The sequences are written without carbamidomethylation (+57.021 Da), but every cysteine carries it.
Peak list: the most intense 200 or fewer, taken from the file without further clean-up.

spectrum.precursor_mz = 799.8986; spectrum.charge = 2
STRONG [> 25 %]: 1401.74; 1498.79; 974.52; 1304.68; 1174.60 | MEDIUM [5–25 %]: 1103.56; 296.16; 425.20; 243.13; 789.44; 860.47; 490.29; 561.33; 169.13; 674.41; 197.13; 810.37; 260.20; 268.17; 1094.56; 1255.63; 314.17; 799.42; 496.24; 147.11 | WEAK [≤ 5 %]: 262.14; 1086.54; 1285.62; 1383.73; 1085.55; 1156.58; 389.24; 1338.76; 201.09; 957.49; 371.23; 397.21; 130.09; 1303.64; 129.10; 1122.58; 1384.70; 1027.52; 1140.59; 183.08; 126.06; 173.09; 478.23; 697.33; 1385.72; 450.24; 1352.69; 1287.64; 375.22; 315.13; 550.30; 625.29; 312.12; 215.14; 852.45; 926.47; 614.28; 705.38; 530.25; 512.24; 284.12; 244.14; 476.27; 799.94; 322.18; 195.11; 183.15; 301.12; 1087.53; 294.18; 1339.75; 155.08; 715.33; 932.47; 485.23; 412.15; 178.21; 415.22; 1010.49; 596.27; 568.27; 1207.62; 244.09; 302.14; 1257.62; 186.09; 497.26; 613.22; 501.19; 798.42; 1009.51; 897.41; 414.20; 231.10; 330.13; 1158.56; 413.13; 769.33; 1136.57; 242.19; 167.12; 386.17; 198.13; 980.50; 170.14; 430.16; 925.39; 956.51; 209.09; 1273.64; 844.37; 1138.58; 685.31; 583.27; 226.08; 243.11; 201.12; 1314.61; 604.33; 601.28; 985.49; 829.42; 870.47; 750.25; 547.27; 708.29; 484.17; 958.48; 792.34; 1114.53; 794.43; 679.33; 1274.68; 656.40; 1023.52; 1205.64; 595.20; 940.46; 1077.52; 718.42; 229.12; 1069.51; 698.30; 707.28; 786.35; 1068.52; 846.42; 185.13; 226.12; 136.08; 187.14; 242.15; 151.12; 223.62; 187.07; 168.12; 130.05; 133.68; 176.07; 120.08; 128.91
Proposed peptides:
1) (pyro)-QALEAENADLATELK (high, 99%)
Modifications: cyclisation to pyroglutamate on the N-terminus; Calculated mass: 1597.7835 Da; Intensity explained: 50%; Protein: Myosin heavy chain, non-muscle isoform X1 (LOC113492215, A0A7E5VAS2); Protein positions: 1224-1238; Protein's organism: Trichoplusia ni; Precursor neutral mass: 1597.783 Da; Order not shown by the fragments: Q1-A2
Peak labels: 974.52 is y9, 1174.60 is y11, 1103.56 is y10, 296.16 is b3, 425.20 is b4, 243.13 is int. LE, 789.44 is y7, 860.47 is y8, 490.29 is y4, 561.33 is y5, 674.41 is y6, 810.37 is b8, 260.20 is y2, 268.17 is a3, 314.17 is int. ALE, 496.24 is b5, 147.11 is y1, 1086.54 is y10-NH3, 1285.62 is y12-H2O, 1085.55 is y10-H2O, 1156.58 is y11-H2O, 389.24 is y3, 201.09 is int. EA, 957.49 is y9-NH3, 371.23 is y3-H2O, 397.21 is a4, 130.09 is y1-NH3, 1303.64 is y12, 129.10 is y1-H2O, 183.08 is b2, 173.09 is int. AT, 478.23 is b5-H2O, 315.13 is int. AEN, 625.29 is b6, 312.12 is int. EAE-H2O, 215.14 is int. LE-CO, 284.12 is int. ATE-H2O, 244.14 is int. LE M+1, 301.12 is int. NAD, 155.08 is a2, 415.22 is int. LATE, 244.09 is int. EN, 302.14 is int. ATE, 186.09 is int. NA, 414.20 is int. NADL, 231.10 is int. TE, 330.13 is int. EAE, 242.19 is y2-H2O, 386.17 is int. AENA, 430.16 is int. ENAD, 925.39 is b9, 956.51 is y9-H2O, 226.08 is int. EN-H2O, 201.12 is int. DL-CO, 656.40 is y6-H2O, 229.12 is int. DL, 185.13 is int. AL, 187.07 is int. AD

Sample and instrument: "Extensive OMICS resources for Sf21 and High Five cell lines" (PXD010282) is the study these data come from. Species in the dataset: Spodoptera frugiperda and Trichoplusia ni. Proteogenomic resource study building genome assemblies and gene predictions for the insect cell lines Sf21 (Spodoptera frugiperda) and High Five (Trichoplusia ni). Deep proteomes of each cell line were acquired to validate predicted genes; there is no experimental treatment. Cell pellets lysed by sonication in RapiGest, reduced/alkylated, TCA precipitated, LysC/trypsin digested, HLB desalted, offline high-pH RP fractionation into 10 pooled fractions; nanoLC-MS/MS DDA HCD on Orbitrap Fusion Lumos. The protein sample was treated with trypsin for digestion. The software merged each recognised isotope cluster into one peak at charge 1.